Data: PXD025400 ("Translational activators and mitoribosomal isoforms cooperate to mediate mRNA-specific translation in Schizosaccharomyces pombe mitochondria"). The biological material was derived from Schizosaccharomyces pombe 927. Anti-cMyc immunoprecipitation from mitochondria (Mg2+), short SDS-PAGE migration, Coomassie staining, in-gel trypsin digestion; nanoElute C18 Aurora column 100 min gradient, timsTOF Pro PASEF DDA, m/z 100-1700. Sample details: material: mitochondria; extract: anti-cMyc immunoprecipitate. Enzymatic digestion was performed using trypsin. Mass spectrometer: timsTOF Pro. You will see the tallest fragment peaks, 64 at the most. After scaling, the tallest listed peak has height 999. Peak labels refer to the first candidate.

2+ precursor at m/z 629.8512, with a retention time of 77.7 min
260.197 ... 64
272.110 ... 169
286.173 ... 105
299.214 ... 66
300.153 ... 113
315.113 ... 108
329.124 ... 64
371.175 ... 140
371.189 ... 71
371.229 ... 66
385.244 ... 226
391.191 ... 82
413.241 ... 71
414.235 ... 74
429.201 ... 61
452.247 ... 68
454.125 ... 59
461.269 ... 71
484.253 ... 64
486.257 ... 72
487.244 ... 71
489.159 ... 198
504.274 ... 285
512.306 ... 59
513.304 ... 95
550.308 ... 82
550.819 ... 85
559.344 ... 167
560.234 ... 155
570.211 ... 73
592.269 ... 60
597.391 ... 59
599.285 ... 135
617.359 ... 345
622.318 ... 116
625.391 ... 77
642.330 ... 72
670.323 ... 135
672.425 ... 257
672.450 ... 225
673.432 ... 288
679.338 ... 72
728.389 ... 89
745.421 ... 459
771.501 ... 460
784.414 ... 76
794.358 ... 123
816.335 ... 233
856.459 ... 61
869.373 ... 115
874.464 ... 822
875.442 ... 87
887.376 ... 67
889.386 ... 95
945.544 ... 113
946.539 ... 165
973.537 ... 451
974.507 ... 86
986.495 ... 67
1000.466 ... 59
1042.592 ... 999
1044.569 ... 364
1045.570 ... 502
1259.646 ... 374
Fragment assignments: y3 +SER = 391.191, y4 +L = 504.274, y5 +L = 617.359, y6 +Q = 745.421, y7 +E = 874.464, y8 +V = 973.537, y9 +A = 1044.569, b3 +TLA = 286.173, b4 +V = 385.244, y4-NH3 = 487.244, y6-NH3 = 728.389, y7-H2O = 856.459, internal-AVE = 300.153, internal-EQL = 371.189, internal-LAVE = 413.241
Candidates, best first:
* TLAVEQLLSER, 99%
Molecular formula: C54H95N15O19 | Calculated mass: 1257.6929 Da | Precursor error: -4.0 ppm | Intensity explained: 33% | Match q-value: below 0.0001 | Organism: Schizosaccharomyces pombe